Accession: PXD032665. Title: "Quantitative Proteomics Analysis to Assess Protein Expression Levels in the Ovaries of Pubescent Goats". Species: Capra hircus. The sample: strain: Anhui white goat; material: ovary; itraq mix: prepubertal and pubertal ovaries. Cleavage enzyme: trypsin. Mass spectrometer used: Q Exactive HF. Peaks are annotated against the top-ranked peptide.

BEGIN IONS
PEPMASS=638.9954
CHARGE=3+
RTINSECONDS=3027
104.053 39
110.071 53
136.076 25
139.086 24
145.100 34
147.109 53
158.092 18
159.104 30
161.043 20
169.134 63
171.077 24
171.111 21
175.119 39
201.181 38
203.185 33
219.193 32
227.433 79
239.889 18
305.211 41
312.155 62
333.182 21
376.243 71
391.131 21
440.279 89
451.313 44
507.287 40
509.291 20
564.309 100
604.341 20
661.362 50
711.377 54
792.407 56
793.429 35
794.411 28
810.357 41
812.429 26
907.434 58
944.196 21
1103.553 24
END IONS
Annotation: 175.12 -> y1 | 333.18 -> y3 | 604.34 -> y6 | 661.36 -> y7 | 792.41 -> y8 | 907.43 -> y9 | 1103.55 -> y11 | 376.24 -> b1 | 507.29 -> b2 | 564.31 -> b3 | 711.38 -> b4 | 812.43 -> b5 | 158.09 -> y1-17 | 794.41 -> b5-18 | 312.16 -> int. PVD | 391.13 -> int. DMGS | 104.05 -> imm. M | 305.21 -> tag ion
Candidates:
  (+304.21)-AMGFTPVDMGSLASAR: 99%
Modifications: an iTRAQ 8-plex tag on the N-terminus
Formula: C75[13C]7H135N22[15N]O25S2
Intensity explained: 49%
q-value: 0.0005